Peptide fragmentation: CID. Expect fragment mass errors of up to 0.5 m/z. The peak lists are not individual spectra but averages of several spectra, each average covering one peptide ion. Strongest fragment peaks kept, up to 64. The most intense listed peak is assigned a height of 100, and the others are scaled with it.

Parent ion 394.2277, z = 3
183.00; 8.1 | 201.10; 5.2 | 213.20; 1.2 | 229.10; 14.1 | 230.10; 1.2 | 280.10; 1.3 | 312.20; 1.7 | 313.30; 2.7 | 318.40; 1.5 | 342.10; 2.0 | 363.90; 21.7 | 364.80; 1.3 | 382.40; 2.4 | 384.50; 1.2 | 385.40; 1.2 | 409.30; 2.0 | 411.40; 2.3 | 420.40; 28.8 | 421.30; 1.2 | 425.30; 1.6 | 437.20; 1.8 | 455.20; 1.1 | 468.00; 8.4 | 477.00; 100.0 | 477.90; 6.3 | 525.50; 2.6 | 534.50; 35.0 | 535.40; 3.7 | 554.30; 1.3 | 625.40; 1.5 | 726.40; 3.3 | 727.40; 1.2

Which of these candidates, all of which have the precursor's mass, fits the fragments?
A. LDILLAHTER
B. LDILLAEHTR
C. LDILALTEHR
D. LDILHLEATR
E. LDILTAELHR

LDILTAELHR, choice E.

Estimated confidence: 99%
Assignments:
625.40: y5
313.30: y5 2+
726.40: y6
363.90: y6 2+
420.40: y7 2+
477.00: y8 2+
534.50: y9 2+
229.10: b2
342.10: b3
411.40: y7-H2O 2+
468.00: y8-H2O 2+
525.50: y9-H2O 2+
201.10: a2
727.40: y6 M+1